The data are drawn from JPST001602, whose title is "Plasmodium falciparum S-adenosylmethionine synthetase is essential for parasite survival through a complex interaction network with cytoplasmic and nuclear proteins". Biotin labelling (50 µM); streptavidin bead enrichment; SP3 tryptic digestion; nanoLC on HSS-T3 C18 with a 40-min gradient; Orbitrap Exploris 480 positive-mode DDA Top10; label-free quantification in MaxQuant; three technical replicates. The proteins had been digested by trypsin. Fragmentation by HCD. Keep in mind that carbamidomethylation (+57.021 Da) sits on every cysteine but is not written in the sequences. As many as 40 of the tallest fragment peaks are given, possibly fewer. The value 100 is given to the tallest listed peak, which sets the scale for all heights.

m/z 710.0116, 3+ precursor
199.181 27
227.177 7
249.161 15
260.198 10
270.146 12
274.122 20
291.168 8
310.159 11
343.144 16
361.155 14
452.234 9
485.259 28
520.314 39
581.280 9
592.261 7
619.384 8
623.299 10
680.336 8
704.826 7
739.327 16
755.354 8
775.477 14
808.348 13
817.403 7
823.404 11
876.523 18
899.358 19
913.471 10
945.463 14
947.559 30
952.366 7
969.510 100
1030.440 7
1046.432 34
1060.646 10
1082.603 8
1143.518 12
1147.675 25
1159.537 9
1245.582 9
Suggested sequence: KSSDSSFCFLPK(+226.08)EELK
ID confidence: tentative
Matched peaks:
199.181 27 n/a
227.177 7 n/a
249.161 15 n/a
260.198 10 y2
270.146 12 n/a
274.122 20 n/a
291.168 8 n/a
310.159 11 n/a
343.144 16 n/a
361.155 14 n/a
452.234 9 n/a
485.259 28 y6++
520.314 39 n/a
581.280 9 int(PK(+226.08)E)
592.261 7 b6
619.384 8 n/a
623.299 10 n/a
680.336 8 n/a
704.826 7 n/a
739.327 16 b7
755.354 8 n/a
775.477 14 n/a
808.348 13 n/a
817.403 7 n/a
823.404 11 int(PK(+226.08)EEL)
876.523 18 n/a
899.358 19 b8
913.471 10 n/a
945.463 14 n/a
947.559 30 n/a
952.366 7 n/a
969.510 100 y6
1030.440 7 n/a
1046.432 34 b9
1060.646 10 n/a
1082.603 8 y7
1143.518 12 n/a
1147.675 25 n/a
1159.537 9 n/a
1245.582 9 n/a